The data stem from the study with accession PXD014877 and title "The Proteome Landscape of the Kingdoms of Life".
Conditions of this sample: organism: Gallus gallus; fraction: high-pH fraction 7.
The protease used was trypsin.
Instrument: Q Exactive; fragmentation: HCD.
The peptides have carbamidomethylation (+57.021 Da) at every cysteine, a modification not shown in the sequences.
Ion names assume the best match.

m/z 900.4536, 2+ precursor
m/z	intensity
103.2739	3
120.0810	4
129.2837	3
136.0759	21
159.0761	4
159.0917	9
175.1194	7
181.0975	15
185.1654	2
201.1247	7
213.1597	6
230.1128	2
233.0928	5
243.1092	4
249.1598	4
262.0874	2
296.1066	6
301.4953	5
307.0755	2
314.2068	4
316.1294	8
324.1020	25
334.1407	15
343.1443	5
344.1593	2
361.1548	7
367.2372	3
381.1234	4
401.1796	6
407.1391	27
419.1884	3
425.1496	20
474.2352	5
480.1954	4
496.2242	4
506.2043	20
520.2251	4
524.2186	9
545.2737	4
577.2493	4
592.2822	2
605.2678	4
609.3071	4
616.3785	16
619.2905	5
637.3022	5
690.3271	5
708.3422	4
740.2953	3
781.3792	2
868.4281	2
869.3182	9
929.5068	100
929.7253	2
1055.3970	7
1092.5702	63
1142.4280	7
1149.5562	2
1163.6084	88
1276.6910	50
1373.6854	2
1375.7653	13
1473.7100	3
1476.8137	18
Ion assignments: y_1 +R 175.1194 | y_5 616.3785 | y_8 +PTD 929.5068 | y_9 +Y 1092.5702 | y_10 +A 1163.6084 | y_11 +I 1276.6910 | y_12 +V 1375.7653 | y_13 +T 1476.8137 | b_2 +YC 324.1020 | b_3 +T 425.1496 | b_4 +V 524.2186 | b_5 +I 637.3022 | b_6 +A 708.3422 | b_3-H2O 407.1391 | b_4-H2O 506.2043 | b_5-H2O 619.2905 | b_6-H2O 690.3271 | a_2 296.1066 | a_4 496.2242 | a_5 609.3071 | int(VI-CO) 185.1654 | int(TV) 201.1247 | int(VI) 213.1597 | int(CT) 262.0874 | int(TVI) 314.2068 | int(CTV-H2O) 343.1443 | int(CTV) 361.1548 | imm(Y) 136.0759
Leading candidate: YCTVIAYPTDLNTIR
Reliability: 99%
Modified residues: only the fixed ones
Monoisotopic mass: 1798.8924 Da
Precursor mass error: +0.2 ppm
Bond coverage: 8 of 14
Protein match: Bromodomain and WD repeat-containing protein 1 (BRWD1, A0A8V0YI94)
Position in protein: 1200-1214
Organism: Gallus gallus
Observed mass: 1798.893 Da